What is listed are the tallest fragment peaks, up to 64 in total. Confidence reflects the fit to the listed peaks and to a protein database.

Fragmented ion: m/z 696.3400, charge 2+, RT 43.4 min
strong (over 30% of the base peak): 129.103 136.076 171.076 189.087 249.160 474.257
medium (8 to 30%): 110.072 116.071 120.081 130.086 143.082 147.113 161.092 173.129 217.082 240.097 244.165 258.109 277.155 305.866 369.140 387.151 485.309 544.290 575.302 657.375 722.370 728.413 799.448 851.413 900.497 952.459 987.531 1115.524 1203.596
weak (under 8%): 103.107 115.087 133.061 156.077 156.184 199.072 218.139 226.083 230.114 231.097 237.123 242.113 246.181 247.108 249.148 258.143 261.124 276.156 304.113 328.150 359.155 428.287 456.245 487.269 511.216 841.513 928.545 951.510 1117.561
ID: LYYTEFTPTEK 0.99
Formula: C66H94N12O21
Bond coverage: 8 of 10
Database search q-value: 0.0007
Organism: Homo sapiens
Measured neutral mass: 1390.665 Da
Assignments: 136.076 imm(Y), 249.160 a2, 474.257 y4, 129.103 y1-18, 120.081 imm(F), 147.113 y1, 952.459 y8, 130.086 y1-17, 277.155 b2, 1115.524 y9, 851.413 y7, 575.302 y5, 722.370 y6, 456.245 y4-18, 276.156 y2, 258.143 y2-18, 328.150 internal PTE

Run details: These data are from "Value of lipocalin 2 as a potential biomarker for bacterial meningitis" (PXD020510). organism=Homo sapiens. Sample conditions: material: cerebrospinal fluid. The proteins were cleaved with trypsin. Data were collected on Q Exactive HF.